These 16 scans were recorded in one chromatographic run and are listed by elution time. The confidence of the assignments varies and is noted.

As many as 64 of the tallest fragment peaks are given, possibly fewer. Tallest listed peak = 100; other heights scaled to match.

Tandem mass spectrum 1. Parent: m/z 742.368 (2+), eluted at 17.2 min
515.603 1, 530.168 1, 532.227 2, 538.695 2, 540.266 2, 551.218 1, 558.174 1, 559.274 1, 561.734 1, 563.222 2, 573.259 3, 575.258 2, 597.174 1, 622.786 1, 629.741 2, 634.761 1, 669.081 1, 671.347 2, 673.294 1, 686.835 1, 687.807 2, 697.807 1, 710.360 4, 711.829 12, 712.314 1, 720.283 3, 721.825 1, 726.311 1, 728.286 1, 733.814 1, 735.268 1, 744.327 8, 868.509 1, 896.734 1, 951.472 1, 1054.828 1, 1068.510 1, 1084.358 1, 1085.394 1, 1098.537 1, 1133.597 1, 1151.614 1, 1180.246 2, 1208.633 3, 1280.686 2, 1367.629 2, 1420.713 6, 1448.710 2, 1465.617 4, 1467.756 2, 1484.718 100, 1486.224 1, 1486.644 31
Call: GM[Oxidation]AGPEGKP[Oxidation]GLQGPR, probability 35%
Observed mass: 1482.721 Da
Peak labels: y8 (868.509) | y11 (1151.614) | y12 (1208.633) | b8 (744.327) | y11-H2O (1133.597) | b8-H2O (726.311)

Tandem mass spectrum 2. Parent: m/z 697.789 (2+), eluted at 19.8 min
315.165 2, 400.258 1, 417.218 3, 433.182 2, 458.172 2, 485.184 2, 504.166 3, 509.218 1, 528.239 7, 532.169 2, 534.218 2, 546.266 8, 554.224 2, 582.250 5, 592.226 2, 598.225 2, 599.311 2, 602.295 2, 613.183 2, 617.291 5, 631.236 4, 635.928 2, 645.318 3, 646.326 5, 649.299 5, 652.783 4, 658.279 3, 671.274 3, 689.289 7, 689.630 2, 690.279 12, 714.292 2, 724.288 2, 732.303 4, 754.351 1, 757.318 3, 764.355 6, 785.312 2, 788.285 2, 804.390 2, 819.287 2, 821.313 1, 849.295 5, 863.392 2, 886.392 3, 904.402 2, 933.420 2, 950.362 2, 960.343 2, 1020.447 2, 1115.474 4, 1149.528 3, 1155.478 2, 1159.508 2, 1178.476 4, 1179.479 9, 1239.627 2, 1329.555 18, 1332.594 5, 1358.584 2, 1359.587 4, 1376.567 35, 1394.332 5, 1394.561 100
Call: SQYEVM[Oxidation]AEQNR with an aluminium ion in place of three protons (+23.958 Da) (unlocalised), probability 30%
Observed mass: 1393.563 Da
Peak labels: y3 (417.218) | y4 (546.266) | y5 (617.291) | y7 (863.392) | y9 (1179.479) | b4 (532.169) | b5 (631.236) | b7 (849.295) | y9-CH4SO (1115.474) | b8-H2O (960.343) | a4 (504.166) | a7 (821.313) | precursor (1394.561)

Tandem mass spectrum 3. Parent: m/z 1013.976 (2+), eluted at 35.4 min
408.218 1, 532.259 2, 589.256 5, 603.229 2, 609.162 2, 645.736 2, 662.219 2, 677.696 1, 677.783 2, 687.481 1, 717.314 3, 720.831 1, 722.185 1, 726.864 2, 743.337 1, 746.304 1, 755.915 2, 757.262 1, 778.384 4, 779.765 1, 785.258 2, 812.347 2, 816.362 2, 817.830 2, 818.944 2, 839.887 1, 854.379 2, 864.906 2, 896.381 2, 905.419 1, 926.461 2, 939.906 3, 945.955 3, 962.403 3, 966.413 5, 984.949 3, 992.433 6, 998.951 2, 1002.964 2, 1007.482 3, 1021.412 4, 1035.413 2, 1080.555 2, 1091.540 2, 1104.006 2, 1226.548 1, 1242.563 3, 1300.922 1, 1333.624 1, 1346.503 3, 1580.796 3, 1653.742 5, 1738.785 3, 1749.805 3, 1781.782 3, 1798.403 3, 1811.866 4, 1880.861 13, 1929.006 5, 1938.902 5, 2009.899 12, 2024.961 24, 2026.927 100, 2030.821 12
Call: LDQGNLHTSVSSAQGQDAAQ, probability 85%
Share of listed intensity explained: 46%; Backbone bonds with an ion: 7 of 19; Observed mass: 2025.937 Da
Peak labels: y6 (589.256) | y7 (717.314) | y10 (962.403) | b7 (778.384) | b17 (1738.785) | b18(2+) (905.419) | b19 (1880.861) | y17-NH3 (1653.742) | y18-NH3 (1781.782) | precursor (2026.927)

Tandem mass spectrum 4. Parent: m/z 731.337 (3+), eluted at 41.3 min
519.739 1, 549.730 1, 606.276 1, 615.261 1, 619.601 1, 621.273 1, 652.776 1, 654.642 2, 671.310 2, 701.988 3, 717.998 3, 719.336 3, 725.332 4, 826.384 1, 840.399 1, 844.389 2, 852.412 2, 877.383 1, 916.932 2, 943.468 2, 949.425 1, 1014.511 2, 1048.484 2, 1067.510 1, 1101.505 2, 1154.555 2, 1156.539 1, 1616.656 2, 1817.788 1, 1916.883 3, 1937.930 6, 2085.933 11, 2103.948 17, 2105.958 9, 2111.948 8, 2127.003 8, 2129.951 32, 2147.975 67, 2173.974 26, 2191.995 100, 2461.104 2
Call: unidentified
Observed mass: 2190.989 Da

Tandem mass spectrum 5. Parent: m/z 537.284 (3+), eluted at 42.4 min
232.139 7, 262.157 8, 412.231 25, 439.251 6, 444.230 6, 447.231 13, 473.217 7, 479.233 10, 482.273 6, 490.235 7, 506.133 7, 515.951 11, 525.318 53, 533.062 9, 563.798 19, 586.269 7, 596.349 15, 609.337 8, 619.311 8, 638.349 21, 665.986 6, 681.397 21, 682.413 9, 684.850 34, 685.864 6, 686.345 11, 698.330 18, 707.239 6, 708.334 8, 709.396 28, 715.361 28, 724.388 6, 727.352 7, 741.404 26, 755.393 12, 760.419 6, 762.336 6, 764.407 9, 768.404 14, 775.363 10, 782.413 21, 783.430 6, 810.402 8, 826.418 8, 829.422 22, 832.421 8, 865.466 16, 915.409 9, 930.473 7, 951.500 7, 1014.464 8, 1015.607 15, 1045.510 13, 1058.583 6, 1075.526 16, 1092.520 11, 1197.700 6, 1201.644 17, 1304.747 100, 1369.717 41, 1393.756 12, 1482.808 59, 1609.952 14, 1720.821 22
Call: GALSRPVM[Oxidation]EGALGT[Dehydrated]PR, probability 35%
Observed mass: 1608.830 Da
Peak labels: y4 (412.231) | y5 (525.318) | y6 (596.349) | y8 (782.413) | y13(2+) (684.850) | y14(2+) (741.404) | b7 (681.397) | y8-H2O (764.407) | y14-CH4SO(2+) (709.396) | y15-NH3(2+) (768.404) | b13-H2O(2+) (619.311) | precursor-CH4SO(3+) (515.951)

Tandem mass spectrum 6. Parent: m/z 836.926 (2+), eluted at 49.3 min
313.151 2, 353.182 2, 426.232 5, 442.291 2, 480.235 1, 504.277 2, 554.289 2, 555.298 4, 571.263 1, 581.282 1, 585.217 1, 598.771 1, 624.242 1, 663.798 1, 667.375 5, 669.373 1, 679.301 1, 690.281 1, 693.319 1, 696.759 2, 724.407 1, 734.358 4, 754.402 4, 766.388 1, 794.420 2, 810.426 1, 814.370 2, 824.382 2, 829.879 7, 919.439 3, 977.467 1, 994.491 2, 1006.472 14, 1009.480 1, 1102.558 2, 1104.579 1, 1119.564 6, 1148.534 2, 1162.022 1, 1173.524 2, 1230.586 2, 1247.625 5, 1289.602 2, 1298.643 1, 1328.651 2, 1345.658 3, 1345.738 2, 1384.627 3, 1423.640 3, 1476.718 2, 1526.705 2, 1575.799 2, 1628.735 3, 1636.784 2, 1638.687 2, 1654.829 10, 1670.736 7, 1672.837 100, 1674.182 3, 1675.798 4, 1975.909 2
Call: SPQIQLSGQTEQTQK, probability 99%
Share of listed intensity explained: 60%; Backbone bonds with an ion: 8 of 14; Observed mass: 1671.837 Da
Peak labels: y4 (504.277) | y6 (734.358) | y8 (919.439) | y9 (1006.472) | y10 (1119.564) | y11 (1247.625) | b3 (313.151) | b4 (426.232) | b5 (554.289) | b6 (667.375) | b7 (754.402) | b14 (1526.705) | y11-NH3 (1230.586) | precursor (1672.837)

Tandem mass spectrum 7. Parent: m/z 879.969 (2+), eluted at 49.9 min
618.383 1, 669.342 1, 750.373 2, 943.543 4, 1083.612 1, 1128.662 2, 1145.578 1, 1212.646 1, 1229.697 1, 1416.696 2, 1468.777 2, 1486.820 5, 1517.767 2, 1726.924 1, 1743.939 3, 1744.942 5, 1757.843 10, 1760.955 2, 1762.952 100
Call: AAYLQET[Dehydrated]GKPLDETLK, probability 20% / AAYLQETGKPLDET[Dehydrated]LK, probability 10%
These differ only in where the modification sits.
Observed mass: 1757.923 Da
Peak labels for the leading candidate: y8 (943.543) | y10 (1083.612) | y11 (1212.646) | b14(2+) (750.373)

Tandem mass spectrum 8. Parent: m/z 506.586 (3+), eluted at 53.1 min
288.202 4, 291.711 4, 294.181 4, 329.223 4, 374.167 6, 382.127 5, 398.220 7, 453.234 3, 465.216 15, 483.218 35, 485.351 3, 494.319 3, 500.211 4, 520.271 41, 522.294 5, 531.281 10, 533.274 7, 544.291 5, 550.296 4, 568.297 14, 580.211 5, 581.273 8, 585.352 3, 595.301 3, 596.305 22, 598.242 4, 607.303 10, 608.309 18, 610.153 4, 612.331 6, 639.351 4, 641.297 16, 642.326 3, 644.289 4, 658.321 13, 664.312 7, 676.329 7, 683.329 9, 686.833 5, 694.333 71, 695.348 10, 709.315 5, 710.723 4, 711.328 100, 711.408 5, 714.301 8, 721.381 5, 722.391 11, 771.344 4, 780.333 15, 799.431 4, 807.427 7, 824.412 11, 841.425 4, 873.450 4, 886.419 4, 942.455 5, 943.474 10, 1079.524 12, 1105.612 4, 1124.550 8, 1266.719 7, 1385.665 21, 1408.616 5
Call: [Glu->pyro-Glu]-EGAKDIDISSPEFK, probability 70%
Observed mass: 1516.736 Da
Peak labels: y2 (294.181) | y4 (520.271) | y5 (607.303) | y6 (694.333) | y7 (807.427) | b5 (483.218) | b6 (596.305) | b7 (711.328) | b8 (824.412) | y6-H2O (676.329) | y13-NH3(2+) (695.348) | b5-H2O (465.216) | a7 (683.329) | PEF internal (374.167)

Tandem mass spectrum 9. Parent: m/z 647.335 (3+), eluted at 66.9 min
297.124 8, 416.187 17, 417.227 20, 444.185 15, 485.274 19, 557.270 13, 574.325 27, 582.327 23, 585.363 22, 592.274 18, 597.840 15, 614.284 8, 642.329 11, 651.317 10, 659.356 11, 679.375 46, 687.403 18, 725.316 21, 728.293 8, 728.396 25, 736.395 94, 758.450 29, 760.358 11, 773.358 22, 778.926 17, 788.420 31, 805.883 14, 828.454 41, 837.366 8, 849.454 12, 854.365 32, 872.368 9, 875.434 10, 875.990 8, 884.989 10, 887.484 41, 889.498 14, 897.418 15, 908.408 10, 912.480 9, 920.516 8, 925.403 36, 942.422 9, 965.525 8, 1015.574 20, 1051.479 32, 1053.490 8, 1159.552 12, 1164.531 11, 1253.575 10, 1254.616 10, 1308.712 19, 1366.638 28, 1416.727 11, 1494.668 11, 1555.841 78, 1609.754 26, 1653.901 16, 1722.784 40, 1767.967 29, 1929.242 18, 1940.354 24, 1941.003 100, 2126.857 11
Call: ERQEAE[Dehydrated]EAKEALLQASR, probability 50% / ERQEAEE[Dehydrated]AKEALLQASR, probability 25%
These differ only in where the modification sits.
Observed mass: 1938.983 Da
Peak labels for the leading candidate: y5 (574.325) | y6 (687.403) | y7 (758.450) | y8 (887.484) | y9 (1015.574) | b5 (614.284) | b6 (725.316) | b7 (854.365) | b8 (925.403) | b9 (1053.490) | b11 (1253.575) | b12 (1366.638) | y12-H2O (1308.712) | b10-H2O (1164.531)

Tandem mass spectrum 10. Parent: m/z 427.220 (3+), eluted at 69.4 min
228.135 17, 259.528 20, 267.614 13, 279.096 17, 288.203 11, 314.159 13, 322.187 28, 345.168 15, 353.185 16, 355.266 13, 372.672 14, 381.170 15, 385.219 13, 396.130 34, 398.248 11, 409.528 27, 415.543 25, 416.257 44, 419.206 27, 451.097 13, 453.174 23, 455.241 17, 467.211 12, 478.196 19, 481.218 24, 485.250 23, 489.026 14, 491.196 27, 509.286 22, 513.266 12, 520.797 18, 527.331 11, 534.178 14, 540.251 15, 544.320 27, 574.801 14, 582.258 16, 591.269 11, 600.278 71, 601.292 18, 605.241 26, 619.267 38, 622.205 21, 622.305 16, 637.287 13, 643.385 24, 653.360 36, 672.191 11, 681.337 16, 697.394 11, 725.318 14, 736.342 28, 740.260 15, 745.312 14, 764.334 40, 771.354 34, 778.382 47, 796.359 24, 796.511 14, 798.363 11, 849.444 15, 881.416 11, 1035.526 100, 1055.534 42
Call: QLELEVQQLR + an aluminium ion in place of three protons (+23.958 Da) (site open), probability 90%
Observed mass: 1278.638 Da
Peak labels: y2 (288.203) | y3 (416.257) | y4 (544.320) | y5 (643.385) | y7(2+) (455.241) | b5 (637.287) | b6 (736.342) | y3-H2O (398.248) | y6-H2O (778.382) | b3-H2O (353.185) | b5-H2O (619.267)

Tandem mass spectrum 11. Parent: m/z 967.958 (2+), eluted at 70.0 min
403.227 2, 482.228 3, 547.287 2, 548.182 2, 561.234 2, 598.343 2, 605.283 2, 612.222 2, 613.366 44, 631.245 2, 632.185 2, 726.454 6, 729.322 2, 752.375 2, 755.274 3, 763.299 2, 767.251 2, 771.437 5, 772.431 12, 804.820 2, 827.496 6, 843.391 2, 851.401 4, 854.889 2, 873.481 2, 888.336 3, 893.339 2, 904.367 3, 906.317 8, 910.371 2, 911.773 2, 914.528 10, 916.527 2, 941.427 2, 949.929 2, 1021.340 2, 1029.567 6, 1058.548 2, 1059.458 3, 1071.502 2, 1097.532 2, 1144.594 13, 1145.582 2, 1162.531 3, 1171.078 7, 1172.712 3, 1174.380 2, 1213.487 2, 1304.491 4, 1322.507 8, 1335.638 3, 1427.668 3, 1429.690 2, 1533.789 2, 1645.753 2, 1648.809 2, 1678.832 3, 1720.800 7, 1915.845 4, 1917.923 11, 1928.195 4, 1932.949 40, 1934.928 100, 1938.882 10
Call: no reliable match
Observed mass: 1933.901 Da

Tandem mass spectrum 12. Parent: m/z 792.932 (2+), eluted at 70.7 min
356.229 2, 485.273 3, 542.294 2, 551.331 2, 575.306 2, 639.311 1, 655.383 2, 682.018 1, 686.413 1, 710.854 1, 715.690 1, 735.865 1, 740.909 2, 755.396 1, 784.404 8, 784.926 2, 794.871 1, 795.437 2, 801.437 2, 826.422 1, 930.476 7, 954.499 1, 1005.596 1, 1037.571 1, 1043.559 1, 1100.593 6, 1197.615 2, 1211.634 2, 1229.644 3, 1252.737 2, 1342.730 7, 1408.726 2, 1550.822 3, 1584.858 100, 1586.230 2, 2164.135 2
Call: NKLEGLEDALQK[Formyl]AK, probability 75%
Observed mass: 1583.849 Da
Peak labels: y6 (686.413) | y7 (801.437) | y8 (930.476) | y9 (1043.559) | y10 (1100.593) | y11 (1229.644) | y12 (1342.730) | b3 (356.229) | b4 (485.273) | b5 (542.294) | b6 (655.383) | b11 (1211.634) | precursor (1584.858)

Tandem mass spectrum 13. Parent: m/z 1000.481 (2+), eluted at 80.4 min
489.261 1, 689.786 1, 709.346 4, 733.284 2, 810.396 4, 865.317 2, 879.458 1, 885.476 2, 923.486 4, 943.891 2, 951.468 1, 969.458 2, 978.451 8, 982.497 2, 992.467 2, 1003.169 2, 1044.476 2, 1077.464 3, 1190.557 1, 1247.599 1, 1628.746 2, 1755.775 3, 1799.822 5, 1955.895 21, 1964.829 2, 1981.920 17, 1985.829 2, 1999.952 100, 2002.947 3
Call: SLPGQNEDLVLTGYQVDK + an aluminium ion in place of three protons (+23.958 Da) (site open), probability 40%
Observed mass: 1998.947 Da
Peak labels: y4 (489.261) | y6 (709.346) | y7 (810.396) | y8 (923.486) | y16 (1799.822) | b8 (865.317) | b10 (1077.464) | b11 (1190.557) | y14-NH3 (1628.746)

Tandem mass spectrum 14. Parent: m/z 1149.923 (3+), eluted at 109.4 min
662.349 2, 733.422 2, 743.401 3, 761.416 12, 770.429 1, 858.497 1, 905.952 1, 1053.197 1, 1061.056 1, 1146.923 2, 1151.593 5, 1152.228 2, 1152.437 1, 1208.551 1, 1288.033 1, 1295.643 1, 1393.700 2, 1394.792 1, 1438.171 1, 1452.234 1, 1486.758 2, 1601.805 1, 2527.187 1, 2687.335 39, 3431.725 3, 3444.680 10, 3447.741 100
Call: YSIIGQVPPSPTLFSM[Oxidation]HPTTGVITTTSSQLDR, probability 30%
Observed mass: 3446.747 Da
Peak labels: y24(2+) (1295.643) | y25 (2687.335) | y26(2+) (1393.700) | b6 (662.349) | b7 (761.416) | b7-H2O (743.401) | a7 (733.422) | precursor (3447.741)

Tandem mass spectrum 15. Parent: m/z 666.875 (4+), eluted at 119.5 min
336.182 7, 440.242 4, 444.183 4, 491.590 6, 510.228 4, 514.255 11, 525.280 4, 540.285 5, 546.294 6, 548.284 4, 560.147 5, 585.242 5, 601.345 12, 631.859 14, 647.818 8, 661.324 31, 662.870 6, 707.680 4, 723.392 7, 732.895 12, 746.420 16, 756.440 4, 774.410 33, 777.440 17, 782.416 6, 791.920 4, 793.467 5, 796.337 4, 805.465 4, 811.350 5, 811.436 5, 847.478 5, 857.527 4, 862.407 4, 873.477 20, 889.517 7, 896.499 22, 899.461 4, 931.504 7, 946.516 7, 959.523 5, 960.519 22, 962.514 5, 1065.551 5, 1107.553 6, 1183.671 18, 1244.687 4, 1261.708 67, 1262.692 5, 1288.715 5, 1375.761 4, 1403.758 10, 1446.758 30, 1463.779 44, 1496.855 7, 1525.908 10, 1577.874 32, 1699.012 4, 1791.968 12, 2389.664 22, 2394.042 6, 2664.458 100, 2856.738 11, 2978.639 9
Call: REDLFIVSKLW[Oxidation]PTFFERPLVR, probability 40%
Observed mass: 2663.471 Da
Peak labels: y10 (1261.708) | y11 (1463.779) | y14 (1791.968) | y14(2+) (896.499) | b4 (514.255) | b5 (661.324) | b6 (774.410) | b7 (873.477) | b8 (960.519) | b10(2+) (601.345) | b11 (1403.758) | y10-NH3 (1244.687) | y11-NH3 (1446.758) | y11-H2O(2+) (723.392) | b10-H2O (1183.671) | a6 (746.420) | a11 (1375.761) | precursor (2664.458)

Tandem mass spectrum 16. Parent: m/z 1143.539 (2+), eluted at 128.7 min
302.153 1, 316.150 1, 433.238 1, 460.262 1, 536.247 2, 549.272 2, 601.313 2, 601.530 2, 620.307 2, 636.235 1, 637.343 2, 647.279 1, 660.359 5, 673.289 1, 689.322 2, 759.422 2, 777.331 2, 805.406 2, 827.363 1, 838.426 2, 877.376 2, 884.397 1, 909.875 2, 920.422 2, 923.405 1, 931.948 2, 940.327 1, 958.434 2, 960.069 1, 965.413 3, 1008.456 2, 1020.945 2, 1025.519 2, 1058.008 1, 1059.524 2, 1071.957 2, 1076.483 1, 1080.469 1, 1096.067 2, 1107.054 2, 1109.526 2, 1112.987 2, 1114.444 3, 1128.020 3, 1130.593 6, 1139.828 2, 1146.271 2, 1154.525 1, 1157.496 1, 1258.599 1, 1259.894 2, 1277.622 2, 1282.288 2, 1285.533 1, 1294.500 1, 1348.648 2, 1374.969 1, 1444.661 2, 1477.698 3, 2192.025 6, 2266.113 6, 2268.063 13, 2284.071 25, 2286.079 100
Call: ATFLDAW[Trp->Kynurenin]EAM[Oxidation]EELVDEGLVK, probability 40%
Observed mass: 2285.063 Da
Peak labels: y6 (660.359) | y7 (759.422) | y10 (1130.593) | y11 (1277.622) | y12 (1348.648) | y13 (1477.698) | b4 (433.238) | b11 (1285.533) | b3-H2O (302.153) | b8-H2O (920.422) | precursor (2286.079)

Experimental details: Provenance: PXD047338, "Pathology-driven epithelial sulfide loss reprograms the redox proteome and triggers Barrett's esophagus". The material is from Homo sapiens. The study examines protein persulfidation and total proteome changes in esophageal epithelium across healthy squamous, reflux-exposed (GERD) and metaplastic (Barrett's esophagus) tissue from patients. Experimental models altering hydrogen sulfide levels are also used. Sample conditions: material: esophageal biopsy. Protease for the digest: trypsin. Instrument = timsTOF Pro 2.